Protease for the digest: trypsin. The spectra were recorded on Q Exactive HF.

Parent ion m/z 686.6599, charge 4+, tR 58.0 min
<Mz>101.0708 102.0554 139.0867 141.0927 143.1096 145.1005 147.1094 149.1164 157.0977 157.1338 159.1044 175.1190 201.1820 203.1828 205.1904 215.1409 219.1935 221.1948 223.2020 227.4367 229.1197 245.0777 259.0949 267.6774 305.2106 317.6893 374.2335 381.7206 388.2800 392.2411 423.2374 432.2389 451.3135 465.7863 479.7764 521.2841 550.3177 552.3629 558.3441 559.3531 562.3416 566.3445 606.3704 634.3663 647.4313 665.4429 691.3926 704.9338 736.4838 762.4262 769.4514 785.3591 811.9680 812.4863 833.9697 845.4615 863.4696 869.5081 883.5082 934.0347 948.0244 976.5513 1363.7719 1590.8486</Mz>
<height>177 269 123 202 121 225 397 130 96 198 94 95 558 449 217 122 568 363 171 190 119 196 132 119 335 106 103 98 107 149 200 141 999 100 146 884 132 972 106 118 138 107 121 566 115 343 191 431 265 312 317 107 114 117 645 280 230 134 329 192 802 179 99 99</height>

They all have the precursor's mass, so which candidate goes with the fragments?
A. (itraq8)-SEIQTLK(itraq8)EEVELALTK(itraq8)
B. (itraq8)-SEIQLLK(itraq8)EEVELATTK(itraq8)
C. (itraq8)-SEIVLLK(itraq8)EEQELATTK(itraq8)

Chosen: A ((itraq8)-SEIQTLK(itraq8)EEVELALTK(itraq8)). For the b and y ions, the match counts are 15 for A, 6 for B and 5 for C.

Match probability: 99%
Assigned peaks:
m/z 451.3135: y1
m/z 552.3629: y2
m/z 521.2841: b2
m/z 948.0244: b11^2+
m/z 833.9697: b9^2+
m/z 634.3663: b3
m/z 704.9338: b7^2+
m/z 665.4429: y3
m/z 305.2106: tag ion
m/z 883.5082: b10^2+
m/z 769.4514: b8^2+
m/z 762.4262: b4
m/z 845.4615: b5-H2O
m/z 102.0554: immonium E
m/z 736.4838: y4
m/z 863.4696: b5
m/z 976.5513: b6
m/z 101.0708: immonium Q
m/z 392.2411: b1
m/z 562.3416: int K(itraq8)E
m/z 606.3704: a3
m/z 267.6774: y2-H2O^2+
m/z 647.4313: y3-H2O